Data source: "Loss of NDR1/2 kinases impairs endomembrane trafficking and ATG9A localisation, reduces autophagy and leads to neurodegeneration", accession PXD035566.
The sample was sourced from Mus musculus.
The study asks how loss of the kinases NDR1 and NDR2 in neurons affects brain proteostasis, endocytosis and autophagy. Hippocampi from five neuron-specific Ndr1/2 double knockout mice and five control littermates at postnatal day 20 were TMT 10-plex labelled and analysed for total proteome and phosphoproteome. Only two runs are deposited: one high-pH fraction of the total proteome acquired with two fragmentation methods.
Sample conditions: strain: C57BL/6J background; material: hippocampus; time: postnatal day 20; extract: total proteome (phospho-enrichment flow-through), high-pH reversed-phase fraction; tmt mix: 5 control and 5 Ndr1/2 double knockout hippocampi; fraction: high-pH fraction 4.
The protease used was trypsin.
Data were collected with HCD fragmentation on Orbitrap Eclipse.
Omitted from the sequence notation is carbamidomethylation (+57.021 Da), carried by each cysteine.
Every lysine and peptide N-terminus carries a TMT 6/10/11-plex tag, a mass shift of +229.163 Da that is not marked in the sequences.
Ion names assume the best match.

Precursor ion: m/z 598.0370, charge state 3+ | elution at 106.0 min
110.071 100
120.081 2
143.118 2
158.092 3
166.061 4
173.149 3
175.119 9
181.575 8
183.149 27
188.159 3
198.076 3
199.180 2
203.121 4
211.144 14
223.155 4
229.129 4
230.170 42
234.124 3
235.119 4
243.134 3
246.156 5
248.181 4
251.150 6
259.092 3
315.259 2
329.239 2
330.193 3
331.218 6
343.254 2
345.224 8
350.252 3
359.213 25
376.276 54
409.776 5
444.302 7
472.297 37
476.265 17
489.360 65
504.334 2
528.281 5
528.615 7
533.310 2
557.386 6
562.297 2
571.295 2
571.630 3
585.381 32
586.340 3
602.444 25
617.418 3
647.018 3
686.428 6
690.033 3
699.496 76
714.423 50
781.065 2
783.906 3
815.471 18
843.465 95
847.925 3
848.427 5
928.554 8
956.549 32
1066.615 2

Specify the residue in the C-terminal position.
Residue: lysine (K).

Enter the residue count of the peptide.
It has 11 residues.

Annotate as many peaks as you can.
110.071,Imm-H
183.149,internal PI-28
211.144,internal PI
223.155,internal LH-28
230.170,cleaved tag
235.119,internal HP
243.134,internal IE
251.150,internal LH
259.092,internal EE
331.218,a1
350.252,y4^2
359.213,b1
376.276,y1
444.302,a2
472.297,b2
489.360,y2
557.386,a3
585.381,b3
602.444,y3
686.428,a4
699.496,y4
714.423,b4
815.471,a5
843.465,b5
928.554,a6
956.549,b6

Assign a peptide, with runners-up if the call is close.
ELIEELHPIIK [0.99]

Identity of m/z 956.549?
That peak, m/z 956.549, is b6: the first 6 residues (ELIEEL), charge 1+.

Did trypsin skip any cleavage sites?
No, none.

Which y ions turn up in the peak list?
y1, y2, y3 and y4.